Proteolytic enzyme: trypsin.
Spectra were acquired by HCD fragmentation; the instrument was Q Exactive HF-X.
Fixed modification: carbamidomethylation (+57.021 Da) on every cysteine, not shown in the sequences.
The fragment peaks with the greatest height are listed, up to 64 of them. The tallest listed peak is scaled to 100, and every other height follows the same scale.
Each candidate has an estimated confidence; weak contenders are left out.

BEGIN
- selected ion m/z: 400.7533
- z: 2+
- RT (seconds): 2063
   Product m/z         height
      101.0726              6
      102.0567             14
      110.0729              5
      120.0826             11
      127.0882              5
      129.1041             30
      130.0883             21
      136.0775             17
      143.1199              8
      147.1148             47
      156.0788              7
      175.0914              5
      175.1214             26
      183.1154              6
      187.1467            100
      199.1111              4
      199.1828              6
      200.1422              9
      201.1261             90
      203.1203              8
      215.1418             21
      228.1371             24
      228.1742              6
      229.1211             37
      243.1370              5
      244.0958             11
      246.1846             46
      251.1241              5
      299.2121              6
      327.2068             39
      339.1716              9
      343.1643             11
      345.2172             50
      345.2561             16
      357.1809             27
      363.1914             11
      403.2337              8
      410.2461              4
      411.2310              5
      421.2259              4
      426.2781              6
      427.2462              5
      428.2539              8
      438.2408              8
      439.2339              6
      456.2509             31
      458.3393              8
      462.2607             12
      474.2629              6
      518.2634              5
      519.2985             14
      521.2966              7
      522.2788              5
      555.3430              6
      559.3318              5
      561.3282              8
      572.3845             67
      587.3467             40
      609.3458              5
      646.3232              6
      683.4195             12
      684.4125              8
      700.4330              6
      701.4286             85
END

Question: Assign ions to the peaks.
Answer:
m/z 147.1148: y1 +K
m/z 246.1846: y2 +V
m/z 345.2561: y3 +V
m/z 458.3393: y4 +L
m/z 572.3845: y5 +N
m/z 701.4286: y6 +E
m/z 229.1211: b2 +VE
m/z 343.1643: b3 +N
m/z 456.2509: b4 +L
m/z 129.1041: y1-H2O
m/z 130.0883: y1-NH3
m/z 228.1742: y2-H2O
m/z 683.4195: y6-H2O
m/z 438.2408: b4-H2O
m/z 201.1261: a2
m/z 428.2539: a4
m/z 200.1422: internal NL-CO
m/z 228.1371: internal NL
m/z 244.0958: internal EN
m/z 327.2068: internal NLV
m/z 339.1716: internal ENL-H2O
m/z 357.1809: internal ENL
m/z 426.2781: internal NLVV
m/z 102.0567: imm E

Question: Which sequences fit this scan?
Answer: VENLVVK, probability 99%
Probable co-eluting peptide: TLLEPTK [z=2] - b2 215.1418, y3 345.2172, y4 474.2629, y5 587.3467, y6 700.4330